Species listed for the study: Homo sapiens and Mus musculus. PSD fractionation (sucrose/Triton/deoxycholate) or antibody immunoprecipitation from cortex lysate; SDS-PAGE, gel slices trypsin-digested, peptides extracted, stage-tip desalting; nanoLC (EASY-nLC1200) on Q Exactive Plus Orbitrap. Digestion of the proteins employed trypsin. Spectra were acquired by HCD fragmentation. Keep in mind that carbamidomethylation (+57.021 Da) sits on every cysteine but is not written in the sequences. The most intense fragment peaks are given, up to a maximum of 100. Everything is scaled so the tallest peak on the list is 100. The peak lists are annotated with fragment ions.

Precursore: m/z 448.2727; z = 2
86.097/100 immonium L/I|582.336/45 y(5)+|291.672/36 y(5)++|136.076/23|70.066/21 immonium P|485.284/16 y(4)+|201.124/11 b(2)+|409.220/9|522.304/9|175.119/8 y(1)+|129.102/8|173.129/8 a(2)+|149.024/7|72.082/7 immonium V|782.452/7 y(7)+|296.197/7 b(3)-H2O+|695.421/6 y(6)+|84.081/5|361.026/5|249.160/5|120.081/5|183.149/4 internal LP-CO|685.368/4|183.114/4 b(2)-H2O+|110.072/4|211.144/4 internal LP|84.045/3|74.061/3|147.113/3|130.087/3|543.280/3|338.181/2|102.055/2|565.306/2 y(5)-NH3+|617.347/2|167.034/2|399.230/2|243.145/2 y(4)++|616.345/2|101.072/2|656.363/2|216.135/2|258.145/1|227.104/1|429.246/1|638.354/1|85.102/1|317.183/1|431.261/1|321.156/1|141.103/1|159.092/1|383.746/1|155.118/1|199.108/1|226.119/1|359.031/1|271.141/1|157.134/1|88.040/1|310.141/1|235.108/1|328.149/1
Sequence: LSLPPNVR
P(correct): 0.99
Modified residues: none; Molecular formula: C40H70N12O11; Calculated monoisotopic mass: 894.5287 Da; Mass error: +2.4 ppm; Matched intensity: 67%; Bonds covered: 5 of 7; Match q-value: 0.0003; Residues the ladder does not order: P5-V7